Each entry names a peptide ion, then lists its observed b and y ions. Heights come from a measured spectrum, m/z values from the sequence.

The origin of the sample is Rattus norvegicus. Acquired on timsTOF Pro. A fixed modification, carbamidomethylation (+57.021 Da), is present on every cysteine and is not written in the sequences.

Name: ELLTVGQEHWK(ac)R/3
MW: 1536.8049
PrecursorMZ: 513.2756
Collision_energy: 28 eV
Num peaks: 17
243.134 20 b2+
345.224 48 y2+
356.218 27 b3+
399.206 36 y5++
457.266 24 b4+
463.236 28 y6++
491.746 86 y7++
531.304 18 y3+
541.281 79 y8++
591.804 100 y9++
597.301 21 b10++
648.346 47 y10++
668.363 31 y4+
797.405 34 y5+
925.464 10 y6+
982.485 27 y7+
1081.554 16 y8+

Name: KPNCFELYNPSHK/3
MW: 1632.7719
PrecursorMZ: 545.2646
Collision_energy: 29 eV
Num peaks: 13
284.172 54 y2+
371.204 63 y3+
373.185 100 y6++
468.257 56 y4+
500.229 41 b4+
582.299 44 y5+
647.297 54 b5+
745.363 31 y6+
753.346 86 y12++
776.340 61 b6+
858.447 82 y7+
889.424 83 b7+
1052.487 33 b8+

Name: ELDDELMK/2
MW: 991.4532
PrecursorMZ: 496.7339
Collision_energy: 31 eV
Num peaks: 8
278.153 27 y2+
358.161 7 b3+
391.237 16 y3+
473.188 8 b4+
520.280 27 y4+
635.307 39 y5+
750.334 100 y6+
863.418 14 y7+

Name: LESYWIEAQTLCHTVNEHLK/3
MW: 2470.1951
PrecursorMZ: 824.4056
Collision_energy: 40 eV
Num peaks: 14
243.134 90 b2+
640.341 73 y5+
676.343 70 y11++
679.309 60 b5+
775.891 48 y13++
840.412 77 y14++
840.457 10 y7+
896.954 100 y15++
977.516 37 y8+
989.994 66 y16++
1071.526 53 y17++
1115.042 63 y18++
1120.531 53 b9+
1351.679 19 y11+